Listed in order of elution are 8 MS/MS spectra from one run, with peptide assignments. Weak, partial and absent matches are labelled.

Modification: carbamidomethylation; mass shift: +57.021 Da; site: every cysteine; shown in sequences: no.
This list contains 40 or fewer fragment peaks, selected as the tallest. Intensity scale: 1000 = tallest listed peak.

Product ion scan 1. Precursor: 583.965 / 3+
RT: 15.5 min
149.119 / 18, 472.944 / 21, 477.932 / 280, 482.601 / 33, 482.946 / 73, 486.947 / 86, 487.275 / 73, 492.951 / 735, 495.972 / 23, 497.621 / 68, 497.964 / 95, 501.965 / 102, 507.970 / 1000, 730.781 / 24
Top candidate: no confident match

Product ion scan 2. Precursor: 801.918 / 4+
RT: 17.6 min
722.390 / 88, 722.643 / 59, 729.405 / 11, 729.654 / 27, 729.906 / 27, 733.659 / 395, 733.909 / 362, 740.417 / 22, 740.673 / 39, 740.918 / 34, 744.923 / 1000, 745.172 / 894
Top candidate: unidentified

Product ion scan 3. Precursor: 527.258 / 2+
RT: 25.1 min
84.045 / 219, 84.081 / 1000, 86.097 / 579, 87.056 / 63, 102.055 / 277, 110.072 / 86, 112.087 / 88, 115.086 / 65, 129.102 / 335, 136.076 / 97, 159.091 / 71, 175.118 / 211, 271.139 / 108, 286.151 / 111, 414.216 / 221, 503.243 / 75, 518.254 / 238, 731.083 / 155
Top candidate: unassigned

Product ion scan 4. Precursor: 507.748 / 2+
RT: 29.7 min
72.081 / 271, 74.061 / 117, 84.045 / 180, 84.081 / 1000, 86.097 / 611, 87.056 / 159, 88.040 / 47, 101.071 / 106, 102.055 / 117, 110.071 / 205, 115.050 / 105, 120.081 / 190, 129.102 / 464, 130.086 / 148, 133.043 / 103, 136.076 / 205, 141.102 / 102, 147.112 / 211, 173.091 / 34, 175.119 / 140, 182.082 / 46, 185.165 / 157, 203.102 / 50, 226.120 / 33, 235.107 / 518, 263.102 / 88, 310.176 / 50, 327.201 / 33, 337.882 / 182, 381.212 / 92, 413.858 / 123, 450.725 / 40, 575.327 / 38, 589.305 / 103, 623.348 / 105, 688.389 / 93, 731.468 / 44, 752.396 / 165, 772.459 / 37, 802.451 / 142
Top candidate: DFEK[GG]AYK, high, 95%
Fragment assignments:
84.05,imm(E-H2O)
84.08,imm(K-NH3)
88.04,a1
102.06,imm(E)
120.08,imm(F)
129.10,y1-H2O
130.09,y1-NH3
136.08,imm(Y)
147.11,y1
235.11,a2
263.10,b2
310.18,y2
381.21,y3
623.35,y4
752.40,y5

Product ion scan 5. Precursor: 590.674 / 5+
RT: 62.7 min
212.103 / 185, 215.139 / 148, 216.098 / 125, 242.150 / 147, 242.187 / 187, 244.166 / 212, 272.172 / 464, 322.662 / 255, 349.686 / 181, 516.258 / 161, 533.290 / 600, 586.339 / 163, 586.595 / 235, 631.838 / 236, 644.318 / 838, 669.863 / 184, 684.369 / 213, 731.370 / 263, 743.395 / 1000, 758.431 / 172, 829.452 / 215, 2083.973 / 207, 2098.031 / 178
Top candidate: no reliable match

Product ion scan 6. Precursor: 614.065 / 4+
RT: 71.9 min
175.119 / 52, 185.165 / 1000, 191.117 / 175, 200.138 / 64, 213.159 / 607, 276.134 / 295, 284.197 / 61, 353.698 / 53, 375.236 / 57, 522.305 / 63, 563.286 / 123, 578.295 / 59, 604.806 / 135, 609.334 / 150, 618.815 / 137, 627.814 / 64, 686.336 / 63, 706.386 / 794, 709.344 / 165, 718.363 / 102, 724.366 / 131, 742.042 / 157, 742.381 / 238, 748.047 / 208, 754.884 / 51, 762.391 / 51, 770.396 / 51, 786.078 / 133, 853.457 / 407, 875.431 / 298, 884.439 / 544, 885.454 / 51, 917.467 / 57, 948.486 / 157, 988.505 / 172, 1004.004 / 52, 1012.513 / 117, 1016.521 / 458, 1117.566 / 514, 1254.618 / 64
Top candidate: unknown

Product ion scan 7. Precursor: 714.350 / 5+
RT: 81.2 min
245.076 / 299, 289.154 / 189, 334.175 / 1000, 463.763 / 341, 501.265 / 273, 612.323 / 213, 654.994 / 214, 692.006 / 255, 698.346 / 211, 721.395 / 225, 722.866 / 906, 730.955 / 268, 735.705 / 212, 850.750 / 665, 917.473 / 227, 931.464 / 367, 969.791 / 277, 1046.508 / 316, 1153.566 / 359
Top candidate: GYLVTQDELDQTLEEFK[GG]AQFGDKPSEGRPR, high, 90%
Fragment assignments:
245.08,internal DE
334.18,b3
463.76,y8++
654.99,y16+++
722.87,y13++
735.71,y18+++
917.47,y15++
1046.51,y17++
1153.57,y19++

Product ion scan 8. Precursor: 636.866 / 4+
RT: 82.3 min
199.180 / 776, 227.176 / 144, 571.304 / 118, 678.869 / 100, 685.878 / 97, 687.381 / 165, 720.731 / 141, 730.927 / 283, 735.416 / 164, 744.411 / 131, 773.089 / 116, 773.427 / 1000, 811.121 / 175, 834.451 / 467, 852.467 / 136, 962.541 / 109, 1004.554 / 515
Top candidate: not identified

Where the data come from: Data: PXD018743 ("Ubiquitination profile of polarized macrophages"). Source organism: Mus musculus. The study profiles protein ubiquitination in mouse macrophages polarized by different stimuli. Macrophages treated with PBS (control), LPS (pro-inflammatory) or IL-4 (alternative stimulation) were subjected to ubiquitin-remnant (K-ε-GG) peptide enrichment and label-free LC-MS/MS, one run per condition. Recorded for this sample: material: macrophages; treatment: interleukin-4; extract: K-ε-GG ubiquitin remnant peptide enrichment. Proteins were subjected to digestion with trypsin. Instrument and fragmentation method: Q Exactive, HCD.